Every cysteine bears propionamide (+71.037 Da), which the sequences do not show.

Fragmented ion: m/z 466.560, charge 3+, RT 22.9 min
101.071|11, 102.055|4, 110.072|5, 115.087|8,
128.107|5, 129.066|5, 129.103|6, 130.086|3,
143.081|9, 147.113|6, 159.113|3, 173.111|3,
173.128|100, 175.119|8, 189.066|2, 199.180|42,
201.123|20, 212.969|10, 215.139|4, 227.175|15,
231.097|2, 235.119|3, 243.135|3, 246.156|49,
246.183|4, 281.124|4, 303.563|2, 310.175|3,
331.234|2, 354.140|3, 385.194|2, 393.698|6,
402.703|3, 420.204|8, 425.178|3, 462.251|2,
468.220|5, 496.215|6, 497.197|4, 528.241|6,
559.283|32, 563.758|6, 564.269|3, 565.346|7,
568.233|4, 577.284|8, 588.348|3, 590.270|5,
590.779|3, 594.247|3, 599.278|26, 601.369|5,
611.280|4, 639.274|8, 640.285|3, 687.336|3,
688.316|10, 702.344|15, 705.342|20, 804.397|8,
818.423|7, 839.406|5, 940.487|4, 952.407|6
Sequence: SIAATDHE(me)PTDAR
P(correct): 90%
Close rivals: nothing close
Chemical formula: C57H92N18O23
Theoretical neutral mass: 1396.6583 Da
Matched intensity: 48%
Bonds covered: 8 of 12
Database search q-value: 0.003
Order not shown by the fragments: S1-I2, T5-D6, P9-D11
Ions assigned: 173.128 is a2, 246.156 is y2, 599.278 is y11(2+), 201.123 is b2, 702.344 is y6, 143.081 is int(AA), 420.204 is b8(2+), 175.119 is y1, 115.087 is int(AA-28), 528.241 is y9(2+), 563.758 is y10(2+), 110.072 is immonium H, 839.406 is y7, 590.270 is y11-18(2+), 497.197 is int(TDHE(me)), 281.124 is int(HE(me)), 354.140 is int(TDH), 425.178 is int(ATDH)

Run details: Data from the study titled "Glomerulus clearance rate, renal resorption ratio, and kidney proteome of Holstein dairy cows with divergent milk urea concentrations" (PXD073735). Taxonomy: Bos taurus. Sample conditions: strain: German Holstein; material: kidney cortex and medulla; medium: total mixed ration, 15% crude protein. Enzyme: trypsin. The spectra were recorded on Q Exactive HF.